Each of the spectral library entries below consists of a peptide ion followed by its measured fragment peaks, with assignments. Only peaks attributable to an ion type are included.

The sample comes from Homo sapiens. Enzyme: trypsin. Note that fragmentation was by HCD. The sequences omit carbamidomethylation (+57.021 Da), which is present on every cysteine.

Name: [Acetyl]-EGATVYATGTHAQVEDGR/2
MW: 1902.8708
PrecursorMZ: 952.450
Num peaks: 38
211.07 43 b2-H2O
229.08 79 b2
232.14 321 y2
272.12 61 a3
282.11 96 b3-H2O
300.12 284 b3
373.17 66 a4
383.16 820 b4-H2O
401.17 468 b4
472.24 35 a5
476.21 130 y4
482.22 684 b5-H2O
500.24 255 b5
575.28 88 y5
585.78 89 y11^2+
621.30 115 y12^2+
663.30 130 b6
702.83 231 y13^2+
734.33 45 b7
752.36 117 y14^2+
774.37 207 y7
802.89 93 y15^2+
911.43 220 y8
943.44 229 precursor-H2O^2+
1012.48 112 y9
1069.50 440 y10
1130.52 45 b11
1170.55 590 y11
1201.55 41 b12
1223.57 49 y12-H2O
1241.59 679 y12
1329.61 47 b13
1386.64 51 y13-H2O
1387.63 64 y13-NH3
1404.65 999 y13
1503.72 154 y14
1604.77 45 y15
1672.74 48 b16
Certainty: 0.90

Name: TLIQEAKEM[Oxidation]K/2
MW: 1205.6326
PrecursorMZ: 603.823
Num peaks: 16
129.10 126 y1-H2O
187.14 999 a2
215.14 983 b2
242.15 94 IQ internal
294.15 102 y2
431.70 71 y7-NH3^2+
464.76 95 y8-CH4SO^2+
496.76 577 y8^2+
571.82 621 precursor-CH4SO^2+
622.32 302 y5
751.35 579 y6
815.43 104 y7-CH4SO
862.39 445 y7-NH3
879.42 446 y7
928.51 146 y8-CH4SO
992.50 429 y8
Certainty: 0.99